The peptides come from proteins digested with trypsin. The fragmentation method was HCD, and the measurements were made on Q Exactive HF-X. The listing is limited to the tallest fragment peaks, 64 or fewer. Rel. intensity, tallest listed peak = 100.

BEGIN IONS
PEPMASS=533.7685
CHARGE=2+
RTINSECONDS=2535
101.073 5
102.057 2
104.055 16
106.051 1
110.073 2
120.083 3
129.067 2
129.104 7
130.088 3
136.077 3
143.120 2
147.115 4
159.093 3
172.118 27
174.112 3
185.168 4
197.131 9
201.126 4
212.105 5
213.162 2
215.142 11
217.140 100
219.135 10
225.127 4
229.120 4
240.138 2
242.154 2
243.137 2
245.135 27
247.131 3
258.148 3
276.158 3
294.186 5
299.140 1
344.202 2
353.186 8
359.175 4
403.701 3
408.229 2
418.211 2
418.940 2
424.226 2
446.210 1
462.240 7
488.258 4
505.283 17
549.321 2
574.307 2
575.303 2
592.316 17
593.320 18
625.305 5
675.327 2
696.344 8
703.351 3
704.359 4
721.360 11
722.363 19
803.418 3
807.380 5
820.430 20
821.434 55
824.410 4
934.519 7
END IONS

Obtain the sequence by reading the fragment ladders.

Converting the precursor at m/z 533.7685 (2+) to neutral mass gives 1065.522 Da.

Series: y; read from: C-terminus; start: water plus a proton (19.018):
y1 147.115: +128.097 = K
y2 276.158: +129.043 = E
y3 462.240: +186.082 = W
y4 625.305: +163.065 = Y
y5 696.344: +71.039 = A
y6 824.410: +128.066 = Q
Interval from the last y ion to the full peptide (MH+): 242.12 = a gap consistent with E + L/I, or K + N, or N + Q

Result: (242.12 Da)QAYWEK, incomplete where a mass is shown.

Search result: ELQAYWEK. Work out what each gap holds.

EL weighs 242.127, for the gap of 242.12.
Whole peptide: calculated 1065.513 Da, measured 1065.522.

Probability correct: 90%
Identified fragments:
* 147.115 = y1
* 276.158 = y2
* 462.240 = y3
* 625.305 = y4
* 696.344 = y5
* 824.410 = y6
* 243.137 = b2
* 129.104 = y1-H2O
* 130.088 = y1-NH3
* 258.148 = y2-H2O
* 807.380 = y6-NH3
* 403.701 = y6-H2O++
* 225.127 = b2-H2O
* 353.186 = b3-H2O
* 424.226 = b4-H2O
* 102.057 = a1
* 215.142 = a2
* 101.073 = imm(Q)
* 136.077 = imm(Y)
* 159.093 = imm(W)
Likely also present: MIVESPNFK [z=2] - b2 245.135, y2 294.186, b3 344.202, y3 408.229, y4 505.283, y5 592.316, y6 721.360, y7 820.430